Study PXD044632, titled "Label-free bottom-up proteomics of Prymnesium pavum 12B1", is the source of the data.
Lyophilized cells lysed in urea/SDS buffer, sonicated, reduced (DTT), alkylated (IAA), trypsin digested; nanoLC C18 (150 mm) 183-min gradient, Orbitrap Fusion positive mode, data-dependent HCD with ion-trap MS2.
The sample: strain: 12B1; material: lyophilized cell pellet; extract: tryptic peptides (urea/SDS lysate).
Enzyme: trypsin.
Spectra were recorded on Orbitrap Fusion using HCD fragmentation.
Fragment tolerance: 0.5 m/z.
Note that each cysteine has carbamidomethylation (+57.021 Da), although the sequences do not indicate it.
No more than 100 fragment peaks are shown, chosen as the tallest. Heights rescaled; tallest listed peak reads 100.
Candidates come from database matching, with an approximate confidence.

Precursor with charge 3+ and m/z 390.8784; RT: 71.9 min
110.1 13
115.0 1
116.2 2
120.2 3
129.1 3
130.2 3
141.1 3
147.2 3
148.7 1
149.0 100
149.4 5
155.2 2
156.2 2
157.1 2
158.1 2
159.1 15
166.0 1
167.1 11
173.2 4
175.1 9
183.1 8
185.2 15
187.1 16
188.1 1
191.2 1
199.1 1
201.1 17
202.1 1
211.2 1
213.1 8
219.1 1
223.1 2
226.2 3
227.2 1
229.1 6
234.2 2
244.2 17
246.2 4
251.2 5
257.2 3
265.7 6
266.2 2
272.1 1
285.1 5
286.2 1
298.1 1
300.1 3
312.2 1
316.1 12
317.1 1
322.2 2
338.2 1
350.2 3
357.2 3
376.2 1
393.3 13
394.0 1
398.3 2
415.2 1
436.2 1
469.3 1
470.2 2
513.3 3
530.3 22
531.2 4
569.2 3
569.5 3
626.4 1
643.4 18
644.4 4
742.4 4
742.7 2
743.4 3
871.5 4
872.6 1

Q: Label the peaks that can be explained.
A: y1 +R at 175.1 | y2 +A at 246.2 | y3 +F at 393.3 | y4 +H at 530.3 | y4++ at 265.7 | y5 +L at 643.4 | y6 +V at 742.4 | y7 +E at 871.5 | b3 +LDA at 300.1 | y1-NH3 at 158.1 | y4-NH3 at 513.3 | a2 at 201.1 | imm H at 110.1 | imm F at 120.2 | y4 isotope at 531.2 | y5 isotope at 644.4 | y7 isotope at 872.6

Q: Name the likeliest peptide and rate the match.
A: {"LDAEVLHFAR": 0.99}

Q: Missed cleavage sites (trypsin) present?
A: No.

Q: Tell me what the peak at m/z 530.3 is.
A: The ion y4 accounts for m/z 530.3: the last 4 residues (HFAR), charge 1+.

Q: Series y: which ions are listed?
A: y1, y2, y3, y4, y5, y6 and y7.